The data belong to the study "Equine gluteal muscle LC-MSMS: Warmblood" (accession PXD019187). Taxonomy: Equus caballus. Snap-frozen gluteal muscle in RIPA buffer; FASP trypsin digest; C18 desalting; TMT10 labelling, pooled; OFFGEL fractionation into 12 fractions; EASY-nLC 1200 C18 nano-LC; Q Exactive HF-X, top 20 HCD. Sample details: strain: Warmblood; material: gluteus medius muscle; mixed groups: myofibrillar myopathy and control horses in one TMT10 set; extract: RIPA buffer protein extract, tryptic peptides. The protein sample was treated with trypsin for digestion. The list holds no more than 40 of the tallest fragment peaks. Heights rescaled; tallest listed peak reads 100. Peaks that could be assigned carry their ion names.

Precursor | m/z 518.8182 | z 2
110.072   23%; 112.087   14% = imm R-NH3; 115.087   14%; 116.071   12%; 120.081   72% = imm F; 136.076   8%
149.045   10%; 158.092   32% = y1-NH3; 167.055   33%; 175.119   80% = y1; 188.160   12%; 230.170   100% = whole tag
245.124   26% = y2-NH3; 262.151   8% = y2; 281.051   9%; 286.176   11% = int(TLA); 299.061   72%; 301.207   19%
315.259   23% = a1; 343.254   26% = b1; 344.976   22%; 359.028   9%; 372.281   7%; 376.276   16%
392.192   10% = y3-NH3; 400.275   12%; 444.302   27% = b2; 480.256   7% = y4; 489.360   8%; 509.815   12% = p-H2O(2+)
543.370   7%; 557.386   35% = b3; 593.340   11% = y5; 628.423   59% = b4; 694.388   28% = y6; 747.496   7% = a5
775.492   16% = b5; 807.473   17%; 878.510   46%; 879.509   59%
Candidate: (tmt)-LTLAFSR (95%)
Chemical formula: C45[13C]4H82N11[15N]O12 | Monoisotopic mass: 1035.6280 Da | Precursor error: -5.9 ppm | Observed mass: 1035.622 Da | Residues the ladder does not order: none